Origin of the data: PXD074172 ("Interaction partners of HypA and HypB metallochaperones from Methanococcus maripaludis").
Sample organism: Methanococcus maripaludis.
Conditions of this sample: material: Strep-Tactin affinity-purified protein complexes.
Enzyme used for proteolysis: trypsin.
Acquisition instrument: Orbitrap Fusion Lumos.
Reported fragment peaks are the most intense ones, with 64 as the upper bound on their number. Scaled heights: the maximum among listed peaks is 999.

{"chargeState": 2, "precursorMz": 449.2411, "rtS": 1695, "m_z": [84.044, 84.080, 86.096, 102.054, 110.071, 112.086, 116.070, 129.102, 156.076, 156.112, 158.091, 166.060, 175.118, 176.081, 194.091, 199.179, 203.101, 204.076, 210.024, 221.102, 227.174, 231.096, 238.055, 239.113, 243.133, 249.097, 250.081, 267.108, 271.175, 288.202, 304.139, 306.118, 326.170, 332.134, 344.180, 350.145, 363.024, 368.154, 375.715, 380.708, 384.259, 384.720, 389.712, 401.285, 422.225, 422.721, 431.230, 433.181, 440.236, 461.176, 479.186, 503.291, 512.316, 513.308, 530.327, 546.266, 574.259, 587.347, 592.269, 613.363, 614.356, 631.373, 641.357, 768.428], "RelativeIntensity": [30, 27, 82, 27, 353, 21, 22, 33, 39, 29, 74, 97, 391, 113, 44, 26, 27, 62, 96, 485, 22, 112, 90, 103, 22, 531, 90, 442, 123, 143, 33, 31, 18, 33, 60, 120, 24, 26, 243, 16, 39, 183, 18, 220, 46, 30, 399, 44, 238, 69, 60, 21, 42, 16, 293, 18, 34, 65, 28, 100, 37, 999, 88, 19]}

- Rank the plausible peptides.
  EHTEILR, very high, 99%

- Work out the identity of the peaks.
  175.118 y1; 288.202 y2; 401.285 y3; 530.327 y4; 631.373 y5; 768.428 y6; 384.720 y6++; 267.108 b2; 368.154 b3; 158.091 y1-NH3; 271.175 y2-NH3; 384.259 y3-NH3; 512.316 y4-H2O; 613.363 y5-H2O; 375.715 y6-H2O++; 249.097 b2-H2O; 350.145 b3-H2O; 479.186 b4-H2O; 592.269 b5-H2O; 102.054 a1; 239.113 a2; 440.236 prec-H2O++; 199.179 int IL-CO; 203.101 int TE-CO; 227.174 int IL; 231.096 int TE; 243.133 int EI; 326.170 int TEI-H2O; 344.180 int TEI; 84.044 immonium E-H2O; 86.096 immonium L/I; 110.071 immonium H; 112.086 immonium R-NH3

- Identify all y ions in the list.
  y1, y2, y3, y4, y5 and y6.

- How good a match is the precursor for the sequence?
  Using the theoretical m/z of 449.2431, one obtains an error of -4.4 ppm.